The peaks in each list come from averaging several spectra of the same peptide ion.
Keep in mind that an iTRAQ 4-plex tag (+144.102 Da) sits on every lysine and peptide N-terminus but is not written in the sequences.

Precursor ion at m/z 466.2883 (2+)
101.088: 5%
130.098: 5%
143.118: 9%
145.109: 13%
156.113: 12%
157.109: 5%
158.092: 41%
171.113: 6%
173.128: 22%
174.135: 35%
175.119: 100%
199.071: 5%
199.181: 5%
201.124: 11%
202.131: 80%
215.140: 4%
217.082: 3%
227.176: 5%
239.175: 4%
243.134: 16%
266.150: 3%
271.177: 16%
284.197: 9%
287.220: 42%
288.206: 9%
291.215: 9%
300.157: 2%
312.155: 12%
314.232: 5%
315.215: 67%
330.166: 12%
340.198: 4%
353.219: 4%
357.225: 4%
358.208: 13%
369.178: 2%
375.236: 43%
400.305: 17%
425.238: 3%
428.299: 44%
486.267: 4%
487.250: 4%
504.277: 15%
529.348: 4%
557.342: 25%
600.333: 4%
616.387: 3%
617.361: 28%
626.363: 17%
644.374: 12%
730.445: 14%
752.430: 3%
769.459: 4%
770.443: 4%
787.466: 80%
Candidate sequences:
  GILESLR (confidence 99%)
PTMs: only the fixed ones; Backbone bonds with an ion: 6 of 6; Residues whose order the peaks leave open: none
Marked peaks: whole tag (145.11), y1-H2O (157.11), y1-NH3 (158.09), internal SL-CO (173.13), a1 (174.14), y1 (175.12), internal ES-H2O (199.07), internal IL-CO (199.18), internal SL (201.12), b1 (202.13), internal LE-CO (215.14), internal ES (217.08), internal IL (227.18), internal LE (243.13), y2-NH3 (271.18), a2 (287.22), y2 (288.21), internal LES-H2O (312.16), b2 (315.22), internal LES (330.17), y3-H2O (357.23), y3-NH3 (358.21), y3 (375.24), a3 (400.31), b3 (428.30), y4-H2O (486.27), y4-NH3 (487.25), y4 (504.28), a4 (529.35), b4 (557.34), y5-NH3 (600.33), a5 (616.39), y5 (617.36), b5-H2O (626.36), b5 (644.37), y6 (730.45)

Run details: Taxonomy: Arabidopsis thaliana. Fragmentation | HCD.